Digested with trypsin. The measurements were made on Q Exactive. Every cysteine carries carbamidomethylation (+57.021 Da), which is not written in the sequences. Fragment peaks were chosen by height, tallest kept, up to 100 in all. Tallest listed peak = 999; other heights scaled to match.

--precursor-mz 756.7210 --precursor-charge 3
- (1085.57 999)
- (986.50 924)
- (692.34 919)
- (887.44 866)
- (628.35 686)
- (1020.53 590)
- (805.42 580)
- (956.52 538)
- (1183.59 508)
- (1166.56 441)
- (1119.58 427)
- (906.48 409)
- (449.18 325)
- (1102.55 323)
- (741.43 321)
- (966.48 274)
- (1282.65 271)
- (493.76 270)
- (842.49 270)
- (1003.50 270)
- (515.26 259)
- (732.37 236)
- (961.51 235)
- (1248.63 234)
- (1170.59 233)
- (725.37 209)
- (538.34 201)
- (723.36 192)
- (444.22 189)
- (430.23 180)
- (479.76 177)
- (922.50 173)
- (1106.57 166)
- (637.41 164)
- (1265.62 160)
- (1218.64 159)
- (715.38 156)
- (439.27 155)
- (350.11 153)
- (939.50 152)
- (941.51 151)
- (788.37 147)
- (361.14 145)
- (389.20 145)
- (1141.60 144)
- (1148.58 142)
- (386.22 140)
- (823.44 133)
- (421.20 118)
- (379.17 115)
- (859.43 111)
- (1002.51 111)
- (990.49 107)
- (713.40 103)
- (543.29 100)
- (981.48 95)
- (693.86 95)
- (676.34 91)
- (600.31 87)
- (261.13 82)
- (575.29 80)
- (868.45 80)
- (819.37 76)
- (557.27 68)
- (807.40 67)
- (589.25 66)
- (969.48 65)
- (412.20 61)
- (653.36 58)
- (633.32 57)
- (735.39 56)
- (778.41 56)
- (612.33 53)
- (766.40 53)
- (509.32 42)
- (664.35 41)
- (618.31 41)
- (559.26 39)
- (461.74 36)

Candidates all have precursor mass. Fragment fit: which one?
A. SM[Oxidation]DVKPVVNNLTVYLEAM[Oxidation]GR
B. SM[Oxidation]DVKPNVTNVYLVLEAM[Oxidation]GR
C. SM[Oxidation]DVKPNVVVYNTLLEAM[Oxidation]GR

C = SM[Oxidation]DVKPNVVVYNTLLEAM[Oxidation]GR.

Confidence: confident
Labelled peaks: 692.34 y6 | 805.42 y7 | 906.48 y8 | 1020.53 y9 | 1183.59 y10 | 1282.65 y11 | 350.11 b3 | 449.18 b4 | 788.37 b7 | 887.44 b8 | 444.22 b8^2+ | 986.50 b9 | 493.76 b9^2+ | 1085.57 b10 | 543.29 b10^2+ | 1248.63 b11 | 732.37 b13^2+ | 386.22 y4-CH4SO | 515.26 y5-CH4SO | 628.35 y6-CH4SO | 741.43 y7-CH4SO | 956.52 y9-CH4SO | 1002.51 y9-H2O | 1003.50 y9-NH3 | 1119.58 y10-CH4SO | 1166.56 y10-NH3 | 1265.62 y11-NH3 | 633.32 y11-NH3^2+ | 559.26 b5-H2O | 969.48 b9-NH3 | 723.36 b13-H2O^2+ | 735.39 p-CH4SO^3+ | 379.17 internal-YNT | 509.32 internal-PNVVV